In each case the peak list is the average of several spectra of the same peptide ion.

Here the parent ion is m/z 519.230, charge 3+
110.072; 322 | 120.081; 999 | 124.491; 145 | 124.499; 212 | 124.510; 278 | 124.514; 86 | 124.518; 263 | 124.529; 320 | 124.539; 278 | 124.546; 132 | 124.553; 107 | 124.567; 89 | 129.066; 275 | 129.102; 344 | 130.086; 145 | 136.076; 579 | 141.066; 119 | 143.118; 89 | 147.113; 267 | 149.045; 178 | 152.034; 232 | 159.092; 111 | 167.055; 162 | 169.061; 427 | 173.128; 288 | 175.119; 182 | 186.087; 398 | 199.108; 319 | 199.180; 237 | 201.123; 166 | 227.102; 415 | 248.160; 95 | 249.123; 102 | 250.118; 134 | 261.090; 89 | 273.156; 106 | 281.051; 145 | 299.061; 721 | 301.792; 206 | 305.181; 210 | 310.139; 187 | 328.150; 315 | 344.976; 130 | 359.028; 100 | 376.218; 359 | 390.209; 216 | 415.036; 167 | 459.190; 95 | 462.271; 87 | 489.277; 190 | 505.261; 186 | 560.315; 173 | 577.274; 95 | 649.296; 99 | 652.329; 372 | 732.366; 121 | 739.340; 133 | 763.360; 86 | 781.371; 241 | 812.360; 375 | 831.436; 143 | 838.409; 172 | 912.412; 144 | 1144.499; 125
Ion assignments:
  147.113 y1 +K
  248.160 y2 +T
  305.181 y3 +G
  376.218 y4 +A
  505.261 y5 +E
  652.329 y6 +F
  781.371 y7 +E
  912.412 y8 +M
  1144.499 y10 +TM
  186.087 b2 +GQ
  129.102 y1-H2O
  130.086 y1-NH3
  763.360 y7-H2O
  169.061 b2-NH3
  310.139 int PET-H2O
  328.150 int PET
  459.190 int PETM
  120.081 imm. F
Peptide: GQPETMMEFEAGTK (0.99)
Modifications: none
Chemical formula: C65H102N16O24S2
Monoisotopic mass: 1554.6694 Da
Residues whose order the peaks leave open: G1-Q2, P3-E4, T5-M6

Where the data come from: Organism of origin: Escherichia coli. Ions fragmented via HCD.